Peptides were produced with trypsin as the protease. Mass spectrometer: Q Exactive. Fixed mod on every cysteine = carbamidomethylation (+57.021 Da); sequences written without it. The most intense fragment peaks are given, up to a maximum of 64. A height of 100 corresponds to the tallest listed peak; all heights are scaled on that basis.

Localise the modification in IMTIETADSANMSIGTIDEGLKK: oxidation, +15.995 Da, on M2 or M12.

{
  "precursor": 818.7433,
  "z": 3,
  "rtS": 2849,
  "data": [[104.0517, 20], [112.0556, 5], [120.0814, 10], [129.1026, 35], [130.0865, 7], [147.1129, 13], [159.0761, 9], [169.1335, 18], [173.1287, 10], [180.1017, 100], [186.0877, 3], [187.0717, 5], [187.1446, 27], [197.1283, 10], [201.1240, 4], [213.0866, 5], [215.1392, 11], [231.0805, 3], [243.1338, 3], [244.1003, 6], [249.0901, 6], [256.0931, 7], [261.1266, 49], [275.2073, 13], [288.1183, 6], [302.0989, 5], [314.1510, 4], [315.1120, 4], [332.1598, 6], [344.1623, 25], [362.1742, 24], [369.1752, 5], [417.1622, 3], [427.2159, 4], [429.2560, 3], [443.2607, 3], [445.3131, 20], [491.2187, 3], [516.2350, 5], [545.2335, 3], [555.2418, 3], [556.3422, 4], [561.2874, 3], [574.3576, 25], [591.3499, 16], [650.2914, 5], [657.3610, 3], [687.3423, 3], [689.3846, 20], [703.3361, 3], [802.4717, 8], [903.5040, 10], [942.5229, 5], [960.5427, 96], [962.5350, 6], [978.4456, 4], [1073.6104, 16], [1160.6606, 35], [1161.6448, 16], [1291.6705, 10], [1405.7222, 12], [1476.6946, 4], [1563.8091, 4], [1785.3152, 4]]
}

Ion evidence (b2 at 261.1266, b3 at 362.1742 and y13 at 1405.7222) fits M2, not M12. The modification is located at M2, i.e. IM(ox)TIETADSANMSIGTIDEGLKK.

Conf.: 99%
Peaks accounted for: imm. M at 104.05; y1-H2O at 129.10; y1-NH3 at 130.09; y1 at 147.11; internal-SA at 159.08; internal-SI-CO at 173.13; internal-AN at 186.09; internal-AD at 187.07; internal-TI-CO at 187.14; b2-CH4SO at 197.13; internal-SI at 201.12; internal-TI at 215.14; internal-M(ox)T-H2O at 231.08; internal-IE at 243.13; internal-M(ox)T at 249.09; b2 at 261.13; y2 at 275.21; internal-TAD at 288.12; internal-DEG at 302.10; b3-H2O at 344.16; b3 at 362.17; internal-ETAD at 417.16; y8-H2O++ at 443.26; y4 at 445.31; internal-M(ox)TIE at 491.22; y5-H2O at 556.34; y5 at 574.36; b6-H2O at 687.34; y6 at 689.38; y7 at 802.47; y8 at 903.50; y9-H2O at 942.52; y9 at 960.54; b9 at 978.45; y10 at 1073.61; y11 at 1160.66; y12 at 1291.67; y13 at 1405.72; b14-H2O at 1476.69; y15 at 1563.81